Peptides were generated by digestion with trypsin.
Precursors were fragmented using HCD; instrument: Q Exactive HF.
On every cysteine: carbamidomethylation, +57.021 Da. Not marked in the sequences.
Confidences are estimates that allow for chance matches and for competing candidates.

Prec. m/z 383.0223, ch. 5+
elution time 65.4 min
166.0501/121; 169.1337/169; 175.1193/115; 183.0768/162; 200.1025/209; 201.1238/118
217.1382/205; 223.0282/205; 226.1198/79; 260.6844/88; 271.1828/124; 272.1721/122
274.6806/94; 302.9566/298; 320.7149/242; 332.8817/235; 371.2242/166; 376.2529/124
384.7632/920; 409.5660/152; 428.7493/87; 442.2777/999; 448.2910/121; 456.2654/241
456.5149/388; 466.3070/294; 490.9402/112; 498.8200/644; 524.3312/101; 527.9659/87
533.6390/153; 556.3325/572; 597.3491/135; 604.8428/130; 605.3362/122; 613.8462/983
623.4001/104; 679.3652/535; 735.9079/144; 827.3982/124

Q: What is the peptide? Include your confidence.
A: AQLKLMDDLDKVLRPR [confident]

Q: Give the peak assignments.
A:
y1 175.1193
b2-NH3 183.0768
b2 200.1025
y4++ 271.1828
y2 272.1721
y5++ 320.7149
y8+++ 332.8817
y9+++ 371.2242
y6-NH3++ 376.2529
y6++ 384.7632
y10+++ 409.5660
y7++ 442.2777
y12+++ 490.9402
y8++ 498.8200
y4-NH3 524.3312
y13+++ 533.6390
y9++ 556.3325
y10-H2O++ 604.8428
y10-NH3++ 605.3362
y10++ 613.8462
y5-NH3 623.4001
y11++ 679.3652
y12++ 735.9079

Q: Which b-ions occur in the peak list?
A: b2.

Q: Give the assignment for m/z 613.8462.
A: The peak at m/z 613.8462 belongs to y10++, i.e. the last 10 residues (DDLDKVLRPR), charge 2+.

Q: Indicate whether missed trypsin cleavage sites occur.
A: Uncut after K4 and K11; total 2.

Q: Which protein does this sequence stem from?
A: Calmodulin-regulated spectrin-associated protein 3 (CAMSAP3, Q9P1Y5), residues 986 to 1001.